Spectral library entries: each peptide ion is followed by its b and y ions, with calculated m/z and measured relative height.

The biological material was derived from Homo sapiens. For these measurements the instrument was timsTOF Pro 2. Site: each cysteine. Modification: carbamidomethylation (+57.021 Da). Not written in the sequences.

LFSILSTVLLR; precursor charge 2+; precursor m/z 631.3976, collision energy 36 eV
261.1598(49) <b2>
288.2030(14) <y2>
348.1918(12) <b3>
401.2871(15) <y3>
461.2758(22) <b4>
500.3555(23) <y4>
574.3599(4) <b5>
601.4032(13) <y5>
661.3920(10) <b6>
688.4352(77) <y6>
801.5193(100) <y7>
861.5081(14) <b8>
914.6033(33) <y8>
1001.6354(65) <y9>
1148.7037(16) <y10>

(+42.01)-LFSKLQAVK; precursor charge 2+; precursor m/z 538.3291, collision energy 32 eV
445.2769(10) <y4>
518.2973(23) <b4>
558.3610(14) <y5>
631.3813(100) <b5>
686.4559(17) <y6>
773.4880(35) <y7>
830.4771(11) <b7>
920.5564(24) <y8>
929.5455(32) <b8>

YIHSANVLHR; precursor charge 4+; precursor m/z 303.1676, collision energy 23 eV
277.1547(9) <b2>
312.1779(78) <y2>
414.2136(38) <b3>
425.2619(70) <y3>
467.2543(78) <y8^2>
524.3303(94) <y4>
638.3733(49) <y5>
686.3256(84) <b6>
709.4104(80) <y6>
796.4424(100) <y7>

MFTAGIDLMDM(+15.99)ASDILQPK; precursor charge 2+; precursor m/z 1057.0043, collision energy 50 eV
372.2242(90) <y3>
380.1638(100) <b3>
485.3082(62) <y4>
598.3923(18) <y5>
621.3065(66) <b6>
736.3334(70) <b7>
800.4512(53) <y7>
849.4175(84) <b8>
871.4883(11) <y8>
980.4580(71) <b9>
1018.5237(32) <y9>
1133.5507(68) <y10>
1242.5204(31) <b11>
1264.5912(54) <y11>
1377.6753(32) <y12>
1605.7863(19) <y14>
1662.8077(38) <y15>

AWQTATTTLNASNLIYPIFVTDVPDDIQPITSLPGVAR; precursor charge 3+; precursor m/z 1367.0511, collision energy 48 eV
457.2769(64) <y9^2>
499.2987(100) <y5>
558.2671(61) <b5>
612.3828(59) <y6>
659.3148(55) <b6>
699.4148(47) <y7>
760.3624(43) <b7>
789.9279(74) <y15^2>
800.4625(64) <y8>
839.4622(87) <y16^2>
861.4101(49) <b8>
997.0337(49) <y19^2>
1010.5993(38) <y10>
1070.5679(46) <y20^2>
1138.6578(51) <y11>
1175.6362(76) <y22^2>
1257.1680(41) <y23^2>
1370.2520(7) <y25^2>
1578.8486(48) <y15>
1586.8173(52) <b15>

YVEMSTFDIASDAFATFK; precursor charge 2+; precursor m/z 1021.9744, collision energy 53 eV
263.1390(100) <b2>
392.1816(53) <b3>
395.2289(56) <y3>
466.2660(63) <y4>
523.2221(76) <b4>
613.3344(74) <y5>
684.3715(32) <y6>
799.3985(13) <y7>
858.3702(45) <b7>
886.4305(35) <y8>
957.4677(53) <y9>
973.3972(56) <b8>
1070.5516(47) <y10>
1086.4812(14) <b9>
1157.5183(41) <b10>
1185.5786(47) <y11>
1332.6471(32) <y12>
1433.6947(33) <y13>
1520.7268(50) <y14>